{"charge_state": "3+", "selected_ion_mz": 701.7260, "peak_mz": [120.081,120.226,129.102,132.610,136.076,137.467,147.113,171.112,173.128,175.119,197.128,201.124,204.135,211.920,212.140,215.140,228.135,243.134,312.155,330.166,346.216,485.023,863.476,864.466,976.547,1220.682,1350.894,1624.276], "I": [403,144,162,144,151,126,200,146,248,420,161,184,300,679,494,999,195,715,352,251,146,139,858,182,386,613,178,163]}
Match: IESIQQAIMLLGFNEIKR
Confidence: highly likely, 90%
Also possible: none
PTMs: none; Monoisotopic mass: 2102.1558 Da; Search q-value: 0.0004; Source protein: Uncharacterized protein YuxH (yuxH, P14203); Observed mass: 2102.156 Da; Order not fixed by the main ion series: I1-E2, I4-I8, M9-L11, G12-K17
Assigned peaks:
imm(F) 120.08
int(LG) 171.11
int(SI-CO) 173.13
y1 175.12
int(SI) 201.12
a2 215.14
b2 243.13
b3-H2O 312.16
b3 330.17
y7 863.48
y10 1220.68

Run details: The sample was prepared from Bacillus subtilis subsp. subtilis str. 168. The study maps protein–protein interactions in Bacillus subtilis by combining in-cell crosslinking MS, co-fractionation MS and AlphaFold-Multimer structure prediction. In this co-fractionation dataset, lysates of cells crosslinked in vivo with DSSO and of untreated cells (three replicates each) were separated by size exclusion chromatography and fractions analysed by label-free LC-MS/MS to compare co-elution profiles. Conditions of this sample: strain: 168. Proteins were proteolysed with trypsin. What were the spectra measured on? Q Exactive.